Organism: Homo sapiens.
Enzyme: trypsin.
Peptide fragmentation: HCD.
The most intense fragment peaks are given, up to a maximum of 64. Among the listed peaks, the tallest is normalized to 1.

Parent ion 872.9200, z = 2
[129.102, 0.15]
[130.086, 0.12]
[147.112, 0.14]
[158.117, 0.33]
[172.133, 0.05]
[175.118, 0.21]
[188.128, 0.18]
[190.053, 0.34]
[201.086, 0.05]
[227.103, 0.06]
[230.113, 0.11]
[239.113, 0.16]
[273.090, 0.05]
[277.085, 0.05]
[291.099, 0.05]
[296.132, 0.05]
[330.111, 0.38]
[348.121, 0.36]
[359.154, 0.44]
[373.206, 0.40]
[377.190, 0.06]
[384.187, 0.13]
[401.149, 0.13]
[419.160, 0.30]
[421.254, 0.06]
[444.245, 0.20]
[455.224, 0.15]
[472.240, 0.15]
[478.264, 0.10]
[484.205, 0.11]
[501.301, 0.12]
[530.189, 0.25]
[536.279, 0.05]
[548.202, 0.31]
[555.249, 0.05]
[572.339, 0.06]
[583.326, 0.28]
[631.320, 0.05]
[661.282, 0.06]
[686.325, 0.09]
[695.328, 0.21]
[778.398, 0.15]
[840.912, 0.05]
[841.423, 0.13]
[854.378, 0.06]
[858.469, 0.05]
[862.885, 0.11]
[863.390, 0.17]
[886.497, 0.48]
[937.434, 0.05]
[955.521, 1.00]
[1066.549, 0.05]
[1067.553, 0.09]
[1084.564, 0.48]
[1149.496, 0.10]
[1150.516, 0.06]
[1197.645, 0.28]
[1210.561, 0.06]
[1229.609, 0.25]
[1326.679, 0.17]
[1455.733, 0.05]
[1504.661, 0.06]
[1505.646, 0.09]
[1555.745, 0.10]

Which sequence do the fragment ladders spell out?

For precursor m/z 872.9200 and charge 2+: neutral mass 1743.825 Da.

y ions, from the C-terminus, starting at water plus a proton (19.018):
y1 147.112: +128.094 = K
y3 373.206: +226.094 = a gap (could be E + P, in either order)
y4 501.301: +128.095 = K
y5 572.339: +71.038 = A
y(n) 858.469: +286.130 = a gap of unknown composition
y(n) 955.521: +97.052 = P
y(n) 1084.564: +129.043 = E
y(n) 1197.645: +113.081 = L/I
y(n) 1326.679: +129.034 = E
Whole peptide (MH+) minus the last y ion: 418.15 = a gap of unknown composition

b series, N-terminal residue first, counted from a proton (1.007):
b1 190.053: +189.046 = M(+15.99) with the terminal +42.01
b2 291.099: +101.046 = T
b3 348.121: +57.022 = G
b4 419.160: +71.039 = A
b5 548.202: +129.042 = E
b6 661.282: +113.080 = L/I

What the steps support is (+42.01)-M(+15.99)TGAELEP<286.130>AK<226.094>K; they leave the rest open. L stands for leucine or isoleucine, which have the same mass.

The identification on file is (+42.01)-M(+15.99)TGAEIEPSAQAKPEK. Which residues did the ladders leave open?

Gap 286.130 -> SAQ (286.128)
Gap 226.094 -> PE (226.095)
Its calculated mass is 1743.835 Da, and the precursor gives 1743.825.

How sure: almost certain, 99%
What each peak is: 955.521 (y9), 1084.564 (y10), 359.154 (internal-TGAE), 373.206 (y3), 330.111 (b3-H2O), 348.121 (b3), 190.053 (b1), 548.202 (b5), 419.160 (b4), 1197.645 (y11), 530.189 (b5-H2O), 1326.679 (y12), 778.398 (y15²⁺), 455.224 (internal-PSAQA), 129.102 (y1-H2O), 147.112 (y1), 401.149 (b4-H2O), 384.187 (internal-PSAQ), 501.301 (y4), 130.086 (y1-NH3), 484.205 (b5-CH4SO), 230.113 (internal-TGA), 478.264 (y9²⁺), 227.103 (b2-CH4SO), 572.339 (y5), 661.282 (b6), 273.090 (b2-H2O), 291.099 (b2), 201.086 (internal-AE), 1066.549 (y10-H2O), 858.469 (y8)